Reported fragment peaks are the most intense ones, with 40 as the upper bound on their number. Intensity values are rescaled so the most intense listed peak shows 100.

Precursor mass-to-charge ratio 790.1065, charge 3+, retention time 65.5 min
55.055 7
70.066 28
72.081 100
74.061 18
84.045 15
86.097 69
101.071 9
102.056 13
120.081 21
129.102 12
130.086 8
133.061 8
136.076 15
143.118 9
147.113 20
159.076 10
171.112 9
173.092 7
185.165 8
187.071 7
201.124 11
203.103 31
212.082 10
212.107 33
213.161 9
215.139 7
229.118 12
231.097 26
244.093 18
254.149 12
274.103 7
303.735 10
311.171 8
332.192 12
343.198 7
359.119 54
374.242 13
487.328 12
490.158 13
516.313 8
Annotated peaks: no assignments
Leading candidate: unidentified

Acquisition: Species: Fructobacillus tropaeoli. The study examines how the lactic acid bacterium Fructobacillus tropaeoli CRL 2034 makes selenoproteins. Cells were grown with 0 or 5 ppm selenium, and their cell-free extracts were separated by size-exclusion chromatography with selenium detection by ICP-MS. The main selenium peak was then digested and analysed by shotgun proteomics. Recorded for this sample: strain: CRL 2034; material: cell-free extract; medium: MRSf; time: 24 h growth; extract: size-exclusion chromatography selenium peak fraction, trypsin digest. Protease used: trypsin. The fragmentation method was HCD, and the measurements were made on Q Exactive HF.